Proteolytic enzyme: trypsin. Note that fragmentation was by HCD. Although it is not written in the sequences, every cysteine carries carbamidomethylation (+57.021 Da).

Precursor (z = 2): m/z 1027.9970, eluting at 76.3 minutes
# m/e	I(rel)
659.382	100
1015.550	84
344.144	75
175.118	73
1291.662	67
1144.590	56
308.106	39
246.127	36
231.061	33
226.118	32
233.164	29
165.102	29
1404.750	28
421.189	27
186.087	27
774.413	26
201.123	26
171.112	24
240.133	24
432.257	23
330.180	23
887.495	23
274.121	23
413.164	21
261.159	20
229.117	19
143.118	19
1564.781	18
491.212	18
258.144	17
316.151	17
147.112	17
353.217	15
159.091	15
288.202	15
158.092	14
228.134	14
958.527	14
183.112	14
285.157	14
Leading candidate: DDIFCLFEGALDNLGSLR, probability 99%
PTMs: only the fixed ones | Molecular formula: C90H139N23O30S | Theoretical neutral mass: 2053.9779 Da | Mass error: +0.8 ppm | Bond coverage: 14 of 17 | Neutral mass: 2053.979 Da
Annotation:
| m/z | ion |
|---|---|
| 175.118 | y1 +R |
| 288.202 | y2 +L |
| 432.257 | y4 +GS |
| 659.382 | y6 +NL |
| 774.413 | y7 +D |
| 887.495 | y8 +L |
| 958.527 | y9 +A |
| 1015.550 | y10 +G |
| 1144.590 | y11 +E |
| 1291.662 | y12 +F |
| 1404.750 | y13 +L |
| 1564.781 | y14 +C |
| 231.061 | b2 +DD |
| 344.144 | b3 +I |
| 491.212 | b4 +F |
| 158.092 | y1-NH3 |
| 316.151 | a3 |
| 143.118 | internal-LG-CO |
| 171.112 | internal-LG |
| 183.112 | internal-SL-H2O |
| 201.123 | internal-SL |
| 228.134 | internal-NL |
| 229.117 | internal-DI |
| 233.164 | internal-IF-CO |
| 240.133 | internal-LGS-H2O |
| 246.127 | internal-CL-CO |
| 258.144 | internal-LGS |
| 261.159 | internal-IF |
| 274.121 | internal-CL |
| 285.157 | internal-NLG |
| 308.106 | internal-FC |
| 421.189 | internal-IFC |